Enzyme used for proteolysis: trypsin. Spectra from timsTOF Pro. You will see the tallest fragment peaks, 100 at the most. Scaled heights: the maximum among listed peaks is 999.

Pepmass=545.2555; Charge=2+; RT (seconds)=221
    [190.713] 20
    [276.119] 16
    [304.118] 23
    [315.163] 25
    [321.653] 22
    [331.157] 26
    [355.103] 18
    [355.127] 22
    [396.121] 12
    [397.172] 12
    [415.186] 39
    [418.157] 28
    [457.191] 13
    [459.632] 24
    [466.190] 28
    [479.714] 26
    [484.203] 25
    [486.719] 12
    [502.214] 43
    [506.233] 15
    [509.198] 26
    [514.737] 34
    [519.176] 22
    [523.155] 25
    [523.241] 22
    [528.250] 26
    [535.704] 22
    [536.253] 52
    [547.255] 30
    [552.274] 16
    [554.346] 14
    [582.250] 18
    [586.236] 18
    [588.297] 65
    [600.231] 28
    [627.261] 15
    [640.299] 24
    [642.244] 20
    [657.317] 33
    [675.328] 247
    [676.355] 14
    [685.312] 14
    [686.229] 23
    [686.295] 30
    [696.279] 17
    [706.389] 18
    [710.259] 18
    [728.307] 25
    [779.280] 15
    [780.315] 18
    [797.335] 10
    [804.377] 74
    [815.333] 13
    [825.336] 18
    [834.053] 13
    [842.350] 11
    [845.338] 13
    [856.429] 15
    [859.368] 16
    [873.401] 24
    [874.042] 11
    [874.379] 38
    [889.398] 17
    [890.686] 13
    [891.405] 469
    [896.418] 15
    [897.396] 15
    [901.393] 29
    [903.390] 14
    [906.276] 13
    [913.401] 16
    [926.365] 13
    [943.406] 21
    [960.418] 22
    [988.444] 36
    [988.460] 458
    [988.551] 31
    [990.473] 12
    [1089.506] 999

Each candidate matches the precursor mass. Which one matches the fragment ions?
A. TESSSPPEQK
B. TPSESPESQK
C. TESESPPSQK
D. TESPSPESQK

B

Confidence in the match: 99%
Matched peaks: 1089.506 -> precursor, 891.405 -> y8, 988.460 -> y9, 675.328 -> y6, 804.377 -> y7, 588.297 -> y5, 536.253 -> precursor-H2O++, 502.214 -> b5, 415.186 -> b4, 874.379 -> y8-NH3, 657.317 -> y6-H2O, 728.307 -> b7, 484.203 -> b5-H2O, 873.401 -> y8-H2O, 943.406 -> b9, 627.261 -> internal PSESPE, 815.333 -> b8, 926.365 -> b9-NH3, 397.172 -> b4-H2O, 797.335 -> b8-H2O